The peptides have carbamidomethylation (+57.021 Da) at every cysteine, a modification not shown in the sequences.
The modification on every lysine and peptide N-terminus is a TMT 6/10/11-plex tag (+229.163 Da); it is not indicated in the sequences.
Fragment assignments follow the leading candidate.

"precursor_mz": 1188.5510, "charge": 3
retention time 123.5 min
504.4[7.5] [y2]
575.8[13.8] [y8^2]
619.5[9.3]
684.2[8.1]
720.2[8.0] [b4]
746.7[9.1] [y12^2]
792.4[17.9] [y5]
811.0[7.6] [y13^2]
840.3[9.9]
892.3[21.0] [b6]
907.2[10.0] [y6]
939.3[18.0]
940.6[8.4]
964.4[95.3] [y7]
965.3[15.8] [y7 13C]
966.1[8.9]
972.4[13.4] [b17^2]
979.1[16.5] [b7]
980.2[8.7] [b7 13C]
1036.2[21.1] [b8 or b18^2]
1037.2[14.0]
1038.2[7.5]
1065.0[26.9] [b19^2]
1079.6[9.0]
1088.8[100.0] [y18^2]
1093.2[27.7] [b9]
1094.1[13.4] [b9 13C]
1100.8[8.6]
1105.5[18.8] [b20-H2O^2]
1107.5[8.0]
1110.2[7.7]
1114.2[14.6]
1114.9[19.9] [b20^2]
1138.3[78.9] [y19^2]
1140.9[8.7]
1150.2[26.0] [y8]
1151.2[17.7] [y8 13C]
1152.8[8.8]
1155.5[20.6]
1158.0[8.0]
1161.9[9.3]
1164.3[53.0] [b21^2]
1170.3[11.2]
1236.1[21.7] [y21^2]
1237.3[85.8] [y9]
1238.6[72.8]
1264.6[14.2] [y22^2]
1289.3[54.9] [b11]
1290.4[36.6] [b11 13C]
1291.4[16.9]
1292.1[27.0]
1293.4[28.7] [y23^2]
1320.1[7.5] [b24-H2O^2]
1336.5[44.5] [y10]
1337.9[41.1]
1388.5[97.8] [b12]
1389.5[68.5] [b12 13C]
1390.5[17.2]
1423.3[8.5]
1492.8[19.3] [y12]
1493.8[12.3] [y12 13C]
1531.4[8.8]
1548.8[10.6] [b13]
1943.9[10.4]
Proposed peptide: DSCQGDSGGPVVCN(-nh3)GQLQGVVSWGDGCAQK (prob. 0.65) / DSCQGDSGGPVVCNGQ(-nh3)LQGVVSWGDGCAQK (prob. 0.05)
Neutral mass: 3562.631 Da

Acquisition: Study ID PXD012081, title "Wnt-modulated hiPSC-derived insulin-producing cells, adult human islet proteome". Organism of origin: Homo sapiens. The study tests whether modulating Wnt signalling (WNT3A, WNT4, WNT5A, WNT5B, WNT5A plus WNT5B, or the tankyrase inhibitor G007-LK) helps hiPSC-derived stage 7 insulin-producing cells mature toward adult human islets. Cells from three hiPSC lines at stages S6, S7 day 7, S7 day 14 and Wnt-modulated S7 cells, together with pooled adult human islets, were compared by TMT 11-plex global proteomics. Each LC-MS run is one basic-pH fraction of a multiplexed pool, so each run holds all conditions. Recorded for this sample: run type: fraction series; material: hiPSC-derived pancreatic endocrine cells and adult pancreatic islets (mixed in TMT pool); extract: basic pH reversed-phase peptide fraction. Proteins were cut into peptides with trypsin. MS instrument: Orbitrap Fusion | fragmentation: CID. Fragments were measured at unit resolution, so match them within 0.5 m/z.